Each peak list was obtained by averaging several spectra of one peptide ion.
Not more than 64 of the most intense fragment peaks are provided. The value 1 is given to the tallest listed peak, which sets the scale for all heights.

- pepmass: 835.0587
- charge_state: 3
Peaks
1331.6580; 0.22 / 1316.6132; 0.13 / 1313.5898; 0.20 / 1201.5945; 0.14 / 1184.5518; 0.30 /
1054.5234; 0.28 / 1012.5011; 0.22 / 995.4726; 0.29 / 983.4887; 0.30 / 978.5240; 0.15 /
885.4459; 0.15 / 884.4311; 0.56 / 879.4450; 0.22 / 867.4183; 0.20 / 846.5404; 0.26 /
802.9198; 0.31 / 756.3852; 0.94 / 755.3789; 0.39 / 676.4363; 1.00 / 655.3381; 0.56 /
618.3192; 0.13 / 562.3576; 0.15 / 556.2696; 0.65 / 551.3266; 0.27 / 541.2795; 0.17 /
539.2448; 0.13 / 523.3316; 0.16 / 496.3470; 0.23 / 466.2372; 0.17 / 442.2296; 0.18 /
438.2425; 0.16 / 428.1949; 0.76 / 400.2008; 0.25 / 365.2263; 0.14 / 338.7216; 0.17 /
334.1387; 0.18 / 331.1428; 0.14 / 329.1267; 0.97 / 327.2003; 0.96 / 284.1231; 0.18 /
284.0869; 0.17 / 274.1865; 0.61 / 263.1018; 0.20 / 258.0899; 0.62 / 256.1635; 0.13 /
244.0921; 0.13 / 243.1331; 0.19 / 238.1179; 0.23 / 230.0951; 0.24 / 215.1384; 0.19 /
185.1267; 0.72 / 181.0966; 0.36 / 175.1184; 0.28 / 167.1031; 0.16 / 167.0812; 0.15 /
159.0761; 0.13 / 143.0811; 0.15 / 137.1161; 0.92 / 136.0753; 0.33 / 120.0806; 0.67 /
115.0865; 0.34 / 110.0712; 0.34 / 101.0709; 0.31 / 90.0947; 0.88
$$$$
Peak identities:
101.0709: imm(Q)
1012.5011: b(9)-NH3+
Top hit: LK(cm)DSVPC(cm)AVIEGDQQTVNDAAR(cm), 0.60

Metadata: Sample species: Escherichia coli. Peptides were fragmented with HCD.